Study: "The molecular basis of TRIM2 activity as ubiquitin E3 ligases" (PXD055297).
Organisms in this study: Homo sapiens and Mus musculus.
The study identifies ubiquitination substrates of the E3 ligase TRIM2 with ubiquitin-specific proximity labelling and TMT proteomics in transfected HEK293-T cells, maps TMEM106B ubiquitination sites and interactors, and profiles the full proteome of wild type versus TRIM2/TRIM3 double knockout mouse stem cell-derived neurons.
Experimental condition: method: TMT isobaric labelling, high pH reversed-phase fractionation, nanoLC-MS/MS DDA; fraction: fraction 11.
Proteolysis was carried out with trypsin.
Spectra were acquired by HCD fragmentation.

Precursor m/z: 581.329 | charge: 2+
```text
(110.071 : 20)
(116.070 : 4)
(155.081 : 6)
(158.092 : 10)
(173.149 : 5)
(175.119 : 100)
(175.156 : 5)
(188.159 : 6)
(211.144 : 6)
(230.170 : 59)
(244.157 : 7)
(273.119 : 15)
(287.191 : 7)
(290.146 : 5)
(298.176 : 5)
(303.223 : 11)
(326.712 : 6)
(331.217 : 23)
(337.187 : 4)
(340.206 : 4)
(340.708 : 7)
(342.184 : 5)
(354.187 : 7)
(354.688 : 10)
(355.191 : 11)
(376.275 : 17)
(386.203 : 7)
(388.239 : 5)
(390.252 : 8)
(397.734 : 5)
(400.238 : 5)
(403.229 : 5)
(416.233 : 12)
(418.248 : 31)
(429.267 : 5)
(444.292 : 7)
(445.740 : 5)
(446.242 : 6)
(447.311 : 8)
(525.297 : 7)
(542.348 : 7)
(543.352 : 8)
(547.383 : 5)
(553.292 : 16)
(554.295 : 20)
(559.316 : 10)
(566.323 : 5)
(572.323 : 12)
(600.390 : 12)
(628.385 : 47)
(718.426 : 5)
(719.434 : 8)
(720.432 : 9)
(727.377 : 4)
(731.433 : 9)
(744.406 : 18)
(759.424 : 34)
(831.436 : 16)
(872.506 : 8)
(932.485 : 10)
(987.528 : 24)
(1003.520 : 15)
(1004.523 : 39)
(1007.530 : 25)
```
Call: [TMT6plex]-TSPLMLDR
How sure: firm
Calculated mass: 1160.6426 Da | Intensity explained: 56% | Bonds covered: 6 of 7 | Source protein: Serine/arginine repetitive matrix protein 2 (Srrm2, Q8BTI8) | Position in protein: 2350-2357 | Taxon: Mus musculus | Observed mass: 1160.643 Da | Residues the ladder does not order: P3-L4
Fragment assignments: y_1-NH3 = 158.092; y_1 = 175.119; int. PL = 211.144; intact tag = 230.170; y_2-NH3 = 273.119; y_2 = 290.146; int. SPL = 298.176; a_1 = 303.223; b_1 = 331.217; int. PLM = 342.184; y_3-NH3 = 386.203; a_2 = 390.252; b_2-H2O = 400.238; y_3 = 403.229; b_2 = 418.248; precursor-H2O 2+ = 572.323; a_4 = 600.390; b_4 = 628.385; y_6-NH3 = 727.377; a_5 = 731.433; y_6 = 744.406; b_5 = 759.424; y_7 = 831.436; b_6 = 872.506; b_7 = 987.528